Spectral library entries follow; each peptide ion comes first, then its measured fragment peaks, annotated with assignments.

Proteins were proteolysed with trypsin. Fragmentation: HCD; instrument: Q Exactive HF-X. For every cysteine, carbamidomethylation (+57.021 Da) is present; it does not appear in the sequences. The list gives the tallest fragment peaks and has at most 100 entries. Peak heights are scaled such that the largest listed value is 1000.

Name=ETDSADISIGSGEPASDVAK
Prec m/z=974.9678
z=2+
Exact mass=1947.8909
#         Peak m/z  int       ion
1         108.385   29
2         113.051   33
3         129.104   29        y_1-H2O
4         130.088   28        y_1-NH3
5         135.285   25
6         147.115   67        y_1
7         195.079   42
8         201.127   26        y_2-NH3
9         203.069   27        int DS
10        213.090   34        b_2-H2O
11        218.153   84        y_2
12        231.100   29        b_2
13        256.097   28        int DSA-H2O
14        274.107   94        int DSA
15        300.924   28
16        304.117   22        int TDS
17        310.107   25
18        317.223   59        y_3
19        322.120   21
20        328.119   70        b_3-H2O
21        343.238   50
22        346.129   52        b_3
23        357.145   27
24        359.196   23
25        369.181   25
26        371.165   54
27        387.202   39
28        389.136   115       int DSAD
29        397.142   118
30        414.275   23
31        415.151   149       b_4-H2O
32        432.251   69        y_4
33        433.159   76        b_4
34        440.183   30
35        456.213   21
36        458.193   25
37        459.210   22
38        468.179   176
39        470.233   42        int PASDV
40        472.172   36
41        474.228   26
42        476.206   25        a_5
43        486.191   173       b_5-H2O
44        488.324   36
45        490.185   92
46        502.225   34
47        504.200   63        b_5
48        516.235   23
49        519.286   83        y_5
50        528.233   24
51        541.268   29        int PASDVA
52        555.207   36
53        571.243   26
54        572.262   22
55        573.229   25
56        583.208   87
57        585.258   34
58        597.266   23
59        601.218   283       b_6-H2O
60        603.273   45
61        615.269   25
62        619.229   291       b_6
63        644.220   42
64        661.246   30
65        668.296   39
66        686.310   50
67        687.381   539       y_7
68        688.255   41
69        696.291   42
70        704.315   57        a_7
71        706.253   30
72        714.304   153       b_7-H2O
73        732.314   171       b_7
74        757.302   43
75        774.330   60
76        783.326   78
77        800.352   35
78        801.337   187       b_8-H2O
79        816.424   45        y_8
80        819.349   82        b_8
81        833.382   23
82        871.394   24
83        873.443   220       y_9
84        896.413   25
85        914.421   65        b_9-H2O
86        932.448   26
87        957.476   35
88        960.478   187       y_10
89        999.489   39        y_11-H2O
90        1000.477  38        y_11-NH3
91        1017.499  1000      y_11
92        1074.570  70
93        1130.584  275       y_12
94        1175.611  277
95        1199.607  37        y_13-H2O
96        1217.618  736       y_13
97        1330.705  114       y_14
98        1445.731  138       y_15
99        1516.777  37        y_16
100       1517.777  40        y_16+i
Estimated confidence: confident

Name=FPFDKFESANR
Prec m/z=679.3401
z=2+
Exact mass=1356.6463
#         Peak m/z  int       ion
1         101.072   43
2         102.056   41        Imm-E
3         110.073   1000
4         120.083   453       Imm-F
5         129.104   236
6         130.087   38
7         136.078   275
8         138.068   62
9         147.115   100
10        155.095   368
11        157.136   71
12        173.130   50
13        175.122   438       y_1
14        177.104   35
15        183.114   48
16        185.131   56
17        186.125   44
18        197.131   62
19        201.126   154
20        204.138   199
21        214.158   66
22        216.809   34
23        217.137   473       a_2
24        221.105   39
25        229.121   64
26        231.115   48
27        233.166   49
28        242.154   56
29        244.131   45
30        245.132   361       b_2
31        248.118   96
32        249.101   351
33        252.136   37
34        266.129   684
35        300.158   39
36        300.948   62
37        315.171   97
38        330.182   36
39        333.181   89
40        344.174   74
41        360.160   162       int PFD
42        361.204   204
43        374.193   73        b_3-H2O
44        379.214   145
45        392.199   67        b_3
46        417.252   262
47        426.229   71        y_7(2+)
48        446.258   37
49        447.237   179       y_4
50        483.743   79        y_8(2+)
51        488.257   95        int PFDK
52        492.293   44
53        507.231   154       b_4
54        529.299   36
55        532.273   44
56        557.277   183       y_9(2+)
57        557.802   99
58        564.358   75
59        576.282   236       y_5
60        596.793   41
61        597.292   58        y_10-NH3(2+)
62        601.305   104
63        605.805   980       y_10(2+)
64        607.331   76        a_5
65        631.350   54
66        635.330   109       b_5
67        661.323   258
68        663.314   43
69        669.828   47
70        670.332   295       precursor-H2O(2+)
71        723.352   506       y_6
72        744.437   56
73        750.356   282
74        764.369   42        int PFDKFE
75        782.383   43
76        812.479   80
77        851.449   323       y_7
78        865.383   220
79        889.926   35
80        898.446   79
81        911.555   111
82        912.529   42
83        940.419   50
84        966.477   358       y_8
85        978.467   294
86        996.620   33
87        1011.534  61
88        1024.626  74
89        1038.615  77
90        1091.555  653
91        1113.548  388       y_9
92        1153.670  92
93        1154.650  42
94        1156.542  39
95        1157.550  64
96        1201.579  43
97        1202.592  94
98        1210.615  61
99        1211.602  43
100       1219.619  189
Estimated confidence: confident